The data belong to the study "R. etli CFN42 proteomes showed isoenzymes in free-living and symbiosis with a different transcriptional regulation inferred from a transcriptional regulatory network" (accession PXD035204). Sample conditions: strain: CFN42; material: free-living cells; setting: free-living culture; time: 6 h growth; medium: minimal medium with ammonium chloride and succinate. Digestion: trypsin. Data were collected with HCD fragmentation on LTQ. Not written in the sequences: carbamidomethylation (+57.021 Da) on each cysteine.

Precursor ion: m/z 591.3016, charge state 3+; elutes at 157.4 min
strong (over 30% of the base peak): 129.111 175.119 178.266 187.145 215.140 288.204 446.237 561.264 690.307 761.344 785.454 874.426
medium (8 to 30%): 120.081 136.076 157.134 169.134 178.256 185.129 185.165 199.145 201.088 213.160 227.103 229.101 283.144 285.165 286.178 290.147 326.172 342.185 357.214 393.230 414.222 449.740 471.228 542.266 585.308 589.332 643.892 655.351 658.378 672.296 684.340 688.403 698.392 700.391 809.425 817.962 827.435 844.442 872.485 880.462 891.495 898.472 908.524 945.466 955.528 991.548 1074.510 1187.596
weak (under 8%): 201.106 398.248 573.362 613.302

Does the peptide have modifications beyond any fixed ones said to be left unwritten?
Yes. What should be reported: deamidation on N13.

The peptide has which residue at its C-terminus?
That is arginine (R).

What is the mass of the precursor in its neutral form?
The calculation (m/z − 1.00728) × 3 returns 1770.883 Da.

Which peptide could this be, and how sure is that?
TLAAPMIEALAEN[+0.9840]GVDR
Probability: 99%

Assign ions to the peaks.
761.344 (y7+) | 690.307 (y6+) | 561.264 (y5+) | 187.145 (a2+) | 446.237 (y4+) | 175.119 (y1+) | 215.140 (b2+) | 874.426 (y8+) | 827.435 (b8+) | 945.466 (y9+) | 1074.510 (y10+) | 585.308 (b6+) | 898.472 (b9+) | 471.228 (internal PMIE) | 286.178 (b3+) | 542.266 (internal PMIEA) | 229.101 (internal PM) | 698.392 (b7+) | 880.462 (b9-H2O+) | 342.185 (internal PMI) | 357.214 (b4+) | 672.296 (y6-H2O+) | 290.147 (y2+) | 185.129 (internal LA) | 1187.596 (y11+) | 201.088 (internal EA) | 655.351 (internal PMIEAL) | 157.134 (internal LA-CO) | 809.425 (b8-H2O+) | 201.106 (internal PM-CO)

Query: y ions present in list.
y1, y2, y4, y5, y6, y7, y8, y9, y10 and y11.

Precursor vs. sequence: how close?
The theoretical value, m/z 591.3013, yields a relative error of +0.4 ppm.

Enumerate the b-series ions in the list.
b2, b3, b4, b6, b7, b8 and b9.